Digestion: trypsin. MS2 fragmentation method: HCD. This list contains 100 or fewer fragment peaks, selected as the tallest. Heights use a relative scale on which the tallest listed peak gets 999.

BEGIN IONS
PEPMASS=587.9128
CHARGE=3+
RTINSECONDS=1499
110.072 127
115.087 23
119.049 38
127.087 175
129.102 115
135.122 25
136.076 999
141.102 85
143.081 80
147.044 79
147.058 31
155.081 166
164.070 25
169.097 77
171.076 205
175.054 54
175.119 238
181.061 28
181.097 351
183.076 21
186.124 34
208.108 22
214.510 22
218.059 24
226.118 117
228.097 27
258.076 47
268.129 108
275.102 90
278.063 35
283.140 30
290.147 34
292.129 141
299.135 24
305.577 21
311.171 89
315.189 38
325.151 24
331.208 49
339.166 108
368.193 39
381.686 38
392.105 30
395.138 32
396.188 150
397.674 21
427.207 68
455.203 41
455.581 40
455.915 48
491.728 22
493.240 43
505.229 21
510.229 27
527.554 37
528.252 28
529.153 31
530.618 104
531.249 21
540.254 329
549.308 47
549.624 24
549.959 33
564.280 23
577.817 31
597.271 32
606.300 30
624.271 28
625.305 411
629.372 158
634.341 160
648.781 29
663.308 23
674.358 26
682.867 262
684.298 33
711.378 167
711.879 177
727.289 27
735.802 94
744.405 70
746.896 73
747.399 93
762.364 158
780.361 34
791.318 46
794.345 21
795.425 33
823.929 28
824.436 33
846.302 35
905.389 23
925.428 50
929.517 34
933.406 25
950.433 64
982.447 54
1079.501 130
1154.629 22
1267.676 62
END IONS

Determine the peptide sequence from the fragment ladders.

Precursor record: m/z 587.9128 | charge 3+ | neutral mass 1760.717 Da.

From a start of water plus a proton (19.018), the y ions read from the C-terminal end:
y1 175.119: +156.101 = R
y2 290.147: +115.028 = D
y3 427.207: +137.060 = H
y4 528.252: +101.045 = T
y5 625.305: +97.053 = P
y6 762.364: +137.059 = H
y7 925.428: +163.064 = Y
y8 982.447: +57.019 = G
y9 1079.501: +97.054 = P
Intact peptide (MH+) less the final y ion: 682.22 = a stretch of undetermined residues

In the b series, reading runs from the N-terminus and begins at a proton (1.007):
b2 292.129: +291.122 = a gap that could be Q + Y
b3 395.138: +103.009 = C

b 395.138 plus y 1079.501 differs from the neutral mass plus two protons by 288.09 = a gap that could be C(+57.02) + Q

From these steps alone: (291.122 Da)C(288.09 Da)PGYHPTHDR.

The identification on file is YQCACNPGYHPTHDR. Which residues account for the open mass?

291.122: YQ, 291.122 by calculation
288.09: ACN, 288.089 by calculation
The whole peptide comes to 1760.715 Da, against 1760.717 measured.

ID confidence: 99%
Annotation: 136.08 -> imm Y | 625.31 -> y5 | 540.25 -> y9²⁺ | 175.12 -> y1 | 127.09 -> int PG-CO | 155.08 -> int PG | 762.36 -> y6 | 292.13 -> b2 | 1079.50 -> y9 | 110.07 -> imm H | 735.80 -> y13²⁺ | 275.10 -> b2-NH3 | 427.21 -> y3 | 175.05 -> int CA | 982.45 -> y8 | 925.43 -> y7 | 791.32 -> y14-NH3²⁺ | 455.20 -> int PGYH | 381.69 -> y6²⁺ | 278.06 -> int CAC | 290.15 -> y2 | 684.30 -> y12²⁺ | 395.14 -> b3 | 597.27 -> y10²⁺ | 147.06 -> int CA-CO | 392.11 -> int CACN | 648.78 -> y11²⁺ | 528.25 -> y4 | 727.29 -> y13-NH3²⁺ | 218.06 -> int CN | 491.73 -> y8²⁺ | 531.25 -> y9-H2O²⁺